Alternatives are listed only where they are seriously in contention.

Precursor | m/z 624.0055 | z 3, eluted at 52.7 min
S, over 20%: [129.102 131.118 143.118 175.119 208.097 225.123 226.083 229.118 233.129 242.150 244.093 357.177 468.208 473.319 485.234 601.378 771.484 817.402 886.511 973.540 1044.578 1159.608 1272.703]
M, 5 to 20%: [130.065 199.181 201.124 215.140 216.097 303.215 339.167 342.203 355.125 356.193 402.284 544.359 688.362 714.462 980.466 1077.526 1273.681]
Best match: LQNEILDASN[Deamidated]GLGAAVKR
Estimated probability: 99%
Modified residues: deamidation on N10 | Calculated monoisotopic mass: 1868.9956 Da | Precursor mass error: -0.5 ppm | Backbone bonds with an ion: 16 of 17 | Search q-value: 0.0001 | Order not shown by the fragments: L1-Q2
Marked peaks:
175.119  y1
201.124  internal LD-CO
216.097  internal NE-CO
225.123  b2-NH3
226.083  internal NE-H2O
229.118  internal LD
242.150  b2
244.093  internal NE
303.215  y2
339.167  b3-NH3
342.203  internal ILD
356.193  b3
357.177  internal NEI
402.284  y3
468.208  b4-NH3
473.319  y4
485.234  b4
544.359  y5
601.378  y6
714.462  y7
771.484  y8
886.511  y9
973.540  y10
1044.578  y11
1159.608  y12
1272.703  y13

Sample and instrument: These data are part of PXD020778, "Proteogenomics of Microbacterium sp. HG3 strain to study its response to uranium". Sample origin: Microbacterium sp. Digestion was done with trypsin. The instrument in this experiment was Q Exactive HF.